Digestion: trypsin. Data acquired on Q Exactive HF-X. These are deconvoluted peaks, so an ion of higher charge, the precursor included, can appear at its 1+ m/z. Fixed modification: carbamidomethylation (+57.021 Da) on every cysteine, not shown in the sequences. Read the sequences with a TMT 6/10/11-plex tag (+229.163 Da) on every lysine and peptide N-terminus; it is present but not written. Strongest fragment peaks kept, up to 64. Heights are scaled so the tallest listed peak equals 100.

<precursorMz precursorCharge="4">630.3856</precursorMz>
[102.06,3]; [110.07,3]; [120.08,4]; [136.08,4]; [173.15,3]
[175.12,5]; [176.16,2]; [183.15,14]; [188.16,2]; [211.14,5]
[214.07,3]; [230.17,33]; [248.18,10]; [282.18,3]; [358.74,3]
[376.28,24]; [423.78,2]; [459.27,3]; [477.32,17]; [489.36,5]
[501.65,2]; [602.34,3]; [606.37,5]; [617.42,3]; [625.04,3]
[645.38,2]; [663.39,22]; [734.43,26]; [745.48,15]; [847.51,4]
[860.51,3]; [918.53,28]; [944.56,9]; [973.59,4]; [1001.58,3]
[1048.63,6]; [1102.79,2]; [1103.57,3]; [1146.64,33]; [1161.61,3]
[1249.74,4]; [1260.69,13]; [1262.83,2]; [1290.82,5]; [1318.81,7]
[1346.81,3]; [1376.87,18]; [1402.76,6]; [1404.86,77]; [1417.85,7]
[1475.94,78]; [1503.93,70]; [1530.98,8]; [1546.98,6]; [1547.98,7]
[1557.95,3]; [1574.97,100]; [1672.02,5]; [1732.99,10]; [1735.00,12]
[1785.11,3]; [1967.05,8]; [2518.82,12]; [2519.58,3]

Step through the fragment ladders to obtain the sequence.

Charge 4+ and m/z 630.3856 put the neutral mass of the precursor at 2517.513 Da.

y ladder as read from the C-terminus, with water plus a proton (19.018) as the base:
y1 376.28: +357.26 = K(+229.16)
y2 477.32: +101.04 = T
y3 606.37: +129.05 = E
y4 663.39: +57.02 = G
y5 734.43: +71.04 = A
y6 847.51: +113.08 = L/I
y7 944.56: +97.05 = P
Last y -> MH+ (whole peptide): 1573.96 = residues left unassigned

With a proton (1.007) as the starting point, the b ladder from the N-terminus reads:
b(n) 1290.82: +1289.81 = residues left unassigned
b(n) 1404.86: +114.04 = N
b(n) 1503.93: +99.07 = V
b(n) 1574.97: +71.04 = A
b(n) 1672.02: +97.05 = P
b(n) 1785.11: +113.09 = L/I

So far the sequence reads <1289.81>NVAPLAGETK, with masses in place of the unread parts. L = Leu or Ile.

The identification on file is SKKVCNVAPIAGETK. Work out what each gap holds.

The gap of 1289.81 is [TMT6plex]-SK[TMT6plex]K[TMT6plex]VC[Carbamidomethyl], calculated 1289.810.
Peptide mass: 2517.512 Da (calculated).

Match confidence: 99%
Fragment assignments: 102.06 Imm-E, 183.15 internal PI-CO, 211.14 internal PI, 230.17 intact tag, 282.18 internal API, 376.28 y1, 477.32 y2, 606.37 y3, 645.38 y4-H2O, 663.39 y4, 734.43 y5, 847.51 y6, 944.56 y7, 1262.83 a5, 1290.82 b5, 1376.87 a6, 1404.86 b6, 1475.94 a7, 1503.93 b7, 1546.98 a8, 1547.98 a8 isotope, 1557.95 b8-NH3, 1574.97 b8, 1672.02 b9, 1785.11 b10